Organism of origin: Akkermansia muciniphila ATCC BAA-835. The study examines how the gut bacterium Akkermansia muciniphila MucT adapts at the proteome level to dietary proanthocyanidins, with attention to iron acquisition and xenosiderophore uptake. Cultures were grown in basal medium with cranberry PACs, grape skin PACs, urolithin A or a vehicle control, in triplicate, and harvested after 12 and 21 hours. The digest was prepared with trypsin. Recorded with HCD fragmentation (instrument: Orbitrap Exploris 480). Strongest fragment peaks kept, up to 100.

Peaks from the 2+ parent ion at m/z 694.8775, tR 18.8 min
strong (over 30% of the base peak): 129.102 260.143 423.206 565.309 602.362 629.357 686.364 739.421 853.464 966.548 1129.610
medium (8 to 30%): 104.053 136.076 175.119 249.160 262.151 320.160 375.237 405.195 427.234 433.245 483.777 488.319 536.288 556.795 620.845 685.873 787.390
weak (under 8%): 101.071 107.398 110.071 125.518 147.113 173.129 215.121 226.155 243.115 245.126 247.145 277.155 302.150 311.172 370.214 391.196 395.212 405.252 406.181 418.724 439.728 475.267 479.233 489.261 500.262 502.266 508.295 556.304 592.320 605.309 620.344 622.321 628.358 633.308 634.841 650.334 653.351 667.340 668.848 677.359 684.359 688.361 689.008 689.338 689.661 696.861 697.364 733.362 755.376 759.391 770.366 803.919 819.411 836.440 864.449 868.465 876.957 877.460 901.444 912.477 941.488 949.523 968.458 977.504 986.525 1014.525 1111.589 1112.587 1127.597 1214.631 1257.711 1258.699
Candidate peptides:
  MKYLNHNLLSR 99%
Modifications: none
Molecular formula: C61H101N19O16S
Calculated monoisotopic mass: 1387.7394 Da
Precursor mass error: +0.7 ppm
Explained intensity: 77%
Bonds covered: 10 of 10
Order not fixed by the main ion series: none
Marked peaks: y1 +R = 175.119, y2 +S = 262.151, y3 +L = 375.237, y4 +L = 488.319, y5 +N = 602.362, y6 +H = 739.421, y6²⁺ = 370.214, y7 +N = 853.464, y7²⁺ = 427.234, y8 +L = 966.548, y8²⁺ = 483.777, y9 +Y = 1129.610, y9²⁺ = 565.309, y10 +K = 1257.711, y10²⁺ = 629.357, b2 +MK = 260.143, b3 +Y = 423.206, b4 +L = 536.288, b5 +N = 650.334, b6 +H = 787.390, b8 +NL = 1014.525, b9 +L = 1127.597, b10 +S = 1214.631, y2-NH3 = 245.126, y7-NH3 = 836.440, y7-NH3²⁺ = 418.724, y8-NH3 = 949.523, y8-NH3²⁺ = 475.267, y9-NH3 = 1112.587, y9-H2O²⁺ = 556.304, y9-NH3²⁺ = 556.795, y10-NH3²⁺ = 620.845, b2-NH3 = 243.115, b3-H2O = 405.195, b3-NH3 = 406.181, b5-NH3 = 633.308, b6-NH3 = 770.366, a3 = 395.212, a4 = 508.295, a8 = 986.525, prec-H2O²⁺ = 685.873, prec-NH3²⁺ = 686.364, internal YL-CO = 249.160, internal YL = 277.155, internal YLN = 391.196, internal KYL = 405.252, internal LNHN = 479.233, M immonium = 104.053, H immonium = 110.071, Y immonium = 136.076